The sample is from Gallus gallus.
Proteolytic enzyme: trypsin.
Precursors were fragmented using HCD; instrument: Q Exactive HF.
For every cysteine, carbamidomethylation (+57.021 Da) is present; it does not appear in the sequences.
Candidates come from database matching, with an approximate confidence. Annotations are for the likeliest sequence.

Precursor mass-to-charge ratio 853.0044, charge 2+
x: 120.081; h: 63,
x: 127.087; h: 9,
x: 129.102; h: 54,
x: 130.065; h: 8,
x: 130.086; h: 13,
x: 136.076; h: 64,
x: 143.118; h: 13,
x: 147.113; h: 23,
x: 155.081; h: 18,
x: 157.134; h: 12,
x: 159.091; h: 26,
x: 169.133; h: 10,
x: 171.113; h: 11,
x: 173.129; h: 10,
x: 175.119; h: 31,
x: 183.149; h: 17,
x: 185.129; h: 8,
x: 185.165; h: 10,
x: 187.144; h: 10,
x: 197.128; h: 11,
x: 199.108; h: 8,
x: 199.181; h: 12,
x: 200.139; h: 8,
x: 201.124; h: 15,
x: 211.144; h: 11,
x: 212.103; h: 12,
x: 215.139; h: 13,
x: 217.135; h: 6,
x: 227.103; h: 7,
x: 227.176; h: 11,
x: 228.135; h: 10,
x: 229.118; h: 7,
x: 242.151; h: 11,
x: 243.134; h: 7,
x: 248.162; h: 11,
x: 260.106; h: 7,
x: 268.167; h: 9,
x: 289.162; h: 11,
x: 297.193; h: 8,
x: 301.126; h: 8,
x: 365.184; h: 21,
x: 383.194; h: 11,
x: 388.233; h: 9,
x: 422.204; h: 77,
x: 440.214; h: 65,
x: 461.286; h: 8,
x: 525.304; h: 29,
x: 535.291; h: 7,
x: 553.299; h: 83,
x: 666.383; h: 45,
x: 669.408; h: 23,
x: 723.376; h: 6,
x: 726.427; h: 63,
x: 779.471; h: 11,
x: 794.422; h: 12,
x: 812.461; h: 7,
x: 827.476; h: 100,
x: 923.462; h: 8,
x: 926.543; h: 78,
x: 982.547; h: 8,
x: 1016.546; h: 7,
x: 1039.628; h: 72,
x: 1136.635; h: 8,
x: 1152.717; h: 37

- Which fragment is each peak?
  175.12 y1 +R | 289.16 y2 +N | 388.23 y3 +V | 669.41 y6 +PLA | 726.43 y7 +G | 827.48 y8 +T | 926.54 y9 +V | 1039.63 y10 +L | 1152.72 y11 +L | 383.19 b4 | 440.21 b5 +G | 553.30 b6 +L | 666.38 b7 +L | 779.47 b8 +L | 365.18 b4-18 | 422.20 b5-18 | 535.29 b6-18 | 197.13 a2 | 525.30 a6 | 127.09 internal GP-28 | 143.12 internal LG-28 | 155.08 internal GP | 157.13 internal LA-28 | 171.11 internal LG | 173.13 internal VT-28 | 183.15 internal PL-28 | 185.13 internal LA | 199.18 internal LL-28 | 201.12 internal VT | 211.14 internal PL | 227.18 internal LL | 268.17 internal GPL

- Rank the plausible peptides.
  (-17.03)-QLGTGLLLVTGPLAVNR
Confidence: 99%

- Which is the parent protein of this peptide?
  60S ribosomal protein L6 (Q8UWG7), residues 177 to 193; it is shared, with other genes numbering 1.

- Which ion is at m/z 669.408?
  Ion: y6. m/z: 669.408. Corresponds to the last 6 residues (PLAVNR), charge 1+.

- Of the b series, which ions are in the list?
  b4, b5, b6, b7 and b8.

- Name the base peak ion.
  Ion: y8. m/z: 827.476. Corresponds to the last 8 residues (TGPLAVNR), charge 1+.